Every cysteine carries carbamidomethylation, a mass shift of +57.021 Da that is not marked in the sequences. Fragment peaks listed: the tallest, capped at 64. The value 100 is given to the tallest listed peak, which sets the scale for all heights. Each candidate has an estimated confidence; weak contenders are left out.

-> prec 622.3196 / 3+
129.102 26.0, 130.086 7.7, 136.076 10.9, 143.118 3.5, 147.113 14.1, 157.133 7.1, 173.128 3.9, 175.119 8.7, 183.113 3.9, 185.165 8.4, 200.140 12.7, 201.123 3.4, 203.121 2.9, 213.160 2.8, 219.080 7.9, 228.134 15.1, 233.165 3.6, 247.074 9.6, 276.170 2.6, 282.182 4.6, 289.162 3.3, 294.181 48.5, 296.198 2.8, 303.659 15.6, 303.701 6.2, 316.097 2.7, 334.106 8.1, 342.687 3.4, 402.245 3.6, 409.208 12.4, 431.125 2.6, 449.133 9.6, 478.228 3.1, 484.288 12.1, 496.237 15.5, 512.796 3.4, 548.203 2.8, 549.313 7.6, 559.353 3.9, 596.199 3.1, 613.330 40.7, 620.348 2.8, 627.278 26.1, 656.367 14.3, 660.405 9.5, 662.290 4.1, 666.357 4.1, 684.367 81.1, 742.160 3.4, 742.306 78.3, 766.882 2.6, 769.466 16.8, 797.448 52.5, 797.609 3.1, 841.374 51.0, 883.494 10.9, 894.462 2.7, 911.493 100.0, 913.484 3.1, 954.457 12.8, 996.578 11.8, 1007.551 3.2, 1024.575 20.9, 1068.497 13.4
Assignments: y1 +K at 147.113 | y2 +F at 294.181 | y3 +D at 409.208 | y4 +S at 496.237 | y5 +M at 627.278 | y6 +D at 742.306 | y7 +V at 841.374 | y8 +L at 954.457 | y9 +N at 1068.497 | b4 at 484.288 | b5 +E at 613.330 | b6 +A at 684.367 | b6++ at 342.687 | b7 +L at 797.448 | b8 +N at 911.493 | b9 +L at 1024.575 | b9++ at 512.796 | y1-H2O at 129.102 | y1-NH3 at 130.086 | y2-H2O at 276.170 | y4-H2O at 478.228 | b6-H2O at 666.357 | b8-NH3 at 894.462 | b9-NH3 at 1007.551 | a6 at 656.367 | a8 at 883.494 | a9 at 996.578 | int. LV-CO at 185.165 | int. LN-CO at 200.140 | int. LV at 213.160 | int. MS at 219.080 | int. LN at 228.134 | int. DM at 247.074 | int. DMS-H2O at 316.097 | int. DMS at 334.106 | int. DMSD at 449.133
Peptide call: ERVVEALNLVDMSDFK
Estimated probability: 99%
Also possible: none in contention
Modifications: none; Calculated mass: 1863.9400 Da; Explained intensity: 83%; Protein match: Energy-coupling factor transporter ATP-binding protein EcfA1 (ecfA1, Q8DRR9); Position in protein: 120-135; Species: Streptococcus mutans; Measured neutral mass: 1863.937 Da; Order not fixed by the main ion series: E1-V4

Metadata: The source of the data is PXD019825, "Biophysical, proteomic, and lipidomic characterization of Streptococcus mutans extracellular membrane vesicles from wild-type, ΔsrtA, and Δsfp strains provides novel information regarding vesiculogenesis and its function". The origin of the sample is Streptococcus mutans serotype C. Conditions of this sample: material: cytoplasmic membrane; medium: Terleckyj defined medium; genotype: wild type. Proteins were subjected to digestion with trypsin. Instrument for these spectra: Q Exactive HF.